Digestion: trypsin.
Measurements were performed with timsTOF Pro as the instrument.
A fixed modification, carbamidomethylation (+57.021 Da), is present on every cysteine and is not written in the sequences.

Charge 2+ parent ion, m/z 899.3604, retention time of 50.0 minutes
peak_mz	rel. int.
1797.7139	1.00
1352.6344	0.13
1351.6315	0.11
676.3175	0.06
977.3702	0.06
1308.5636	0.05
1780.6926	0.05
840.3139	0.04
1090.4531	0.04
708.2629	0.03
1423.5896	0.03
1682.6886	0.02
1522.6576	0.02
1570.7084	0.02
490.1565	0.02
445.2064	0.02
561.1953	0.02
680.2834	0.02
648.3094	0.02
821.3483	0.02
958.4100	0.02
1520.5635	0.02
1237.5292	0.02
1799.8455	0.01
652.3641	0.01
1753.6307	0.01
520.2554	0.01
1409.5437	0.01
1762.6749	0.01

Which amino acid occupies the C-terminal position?
Lysine (K).

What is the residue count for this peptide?
A total of 14 residues.

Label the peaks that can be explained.
y4 (520.2554), y5 (680.2834), y6 (840.3139), y7 (977.3702), y8 (1090.4531), y9 (1237.5292), y10 (1308.5636), y11 (1423.5896), y12 (1522.6576), y13 (1682.6886), b4 (490.1565), b5 (561.1953), b6 (708.2629), b7 (821.3483), b8 (958.4100), b12 (1520.5635), prec (1797.7139)

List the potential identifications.
DCVDAFLHCCNQMK
Conf.: very strong, 99%

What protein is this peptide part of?
Complement C3-like (LOC113097363, A0A6P6PBH0, Carassius auratus), residues 710 to 723; it is shared, with other genes numbering 16.

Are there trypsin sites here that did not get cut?
No, none.

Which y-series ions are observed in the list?
y4, y5, y6, y7, y8, y9, y10, y11, y12 and y13.